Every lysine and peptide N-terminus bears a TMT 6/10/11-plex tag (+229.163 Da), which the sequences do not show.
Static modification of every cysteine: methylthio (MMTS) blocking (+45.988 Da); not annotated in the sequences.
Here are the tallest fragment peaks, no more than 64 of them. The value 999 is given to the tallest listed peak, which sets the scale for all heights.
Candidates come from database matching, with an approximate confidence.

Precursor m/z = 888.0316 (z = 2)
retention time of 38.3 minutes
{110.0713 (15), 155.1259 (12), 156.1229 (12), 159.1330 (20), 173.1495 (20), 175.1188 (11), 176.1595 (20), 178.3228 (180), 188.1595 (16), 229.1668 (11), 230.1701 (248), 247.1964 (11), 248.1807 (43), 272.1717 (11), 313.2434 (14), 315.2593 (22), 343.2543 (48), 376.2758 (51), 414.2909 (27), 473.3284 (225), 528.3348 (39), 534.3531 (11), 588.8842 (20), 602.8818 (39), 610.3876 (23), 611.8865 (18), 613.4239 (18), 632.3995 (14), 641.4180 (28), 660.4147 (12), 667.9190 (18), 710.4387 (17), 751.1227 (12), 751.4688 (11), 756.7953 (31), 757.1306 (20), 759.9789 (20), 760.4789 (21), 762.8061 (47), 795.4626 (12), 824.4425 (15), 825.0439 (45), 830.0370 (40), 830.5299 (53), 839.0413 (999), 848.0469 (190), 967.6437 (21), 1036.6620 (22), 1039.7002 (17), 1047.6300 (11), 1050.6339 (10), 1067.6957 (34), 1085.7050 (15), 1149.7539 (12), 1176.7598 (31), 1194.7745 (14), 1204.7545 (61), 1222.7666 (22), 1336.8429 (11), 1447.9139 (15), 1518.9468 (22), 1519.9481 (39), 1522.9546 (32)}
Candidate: LANLS[+79.9663]KHPK (confident)
Modified residues: phosphorylation on S5 | Theoretical neutral mass: 1774.0475 Da | Error: +0.7 ppm | Matched intensity: 63% | Cleavages seen: 8 of 8 | Protein: Creatine kinase M-type (Ckm, P07310) | Position in protein: 299-307 | Taxon: Mus musculus | Observed mass: 1774.049 Da
Peak annotations: y1 +K = 376.2758 | y2 +P = 473.3284 | y3 +H = 610.3876 | y4 +K = 967.6437 | b1 +L = 343.2543 | b2 +A = 414.2909 | b3 +N = 528.3348 | b4 +L = 641.4180 | y5-H3PO4 = 1036.6620 | y6-H3PO4 = 1149.7539 | y7-H3PO4^2 = 632.3995 | y8-H3PO4^2 = 667.9190 | b5-H3PO4 = 710.4387 | b6-H3PO4 = 1067.6957 | b6-H3PO4^2 = 534.3531 | b7-H3PO4 = 1204.7545 | b7-H3PO4^2 = 602.8818 | a1 = 315.2593 | a4 = 613.4239 | precursor-H3PO4^2 = 839.0413 | Imm-H = 110.0713 | cleaved tag = 230.1701

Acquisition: The sample was prepared from Mus musculus. Sample details: strain: C57BL/6J; material: quadriceps muscle; extract: TiO2 phosphopeptide enrichment (acetyl-lysine flow-through); sex: male; mixed groups: young, aged, aged + Corylin, pooled reference. Proteolytic enzyme: trypsin. Spectra from Orbitrap Fusion Lumos.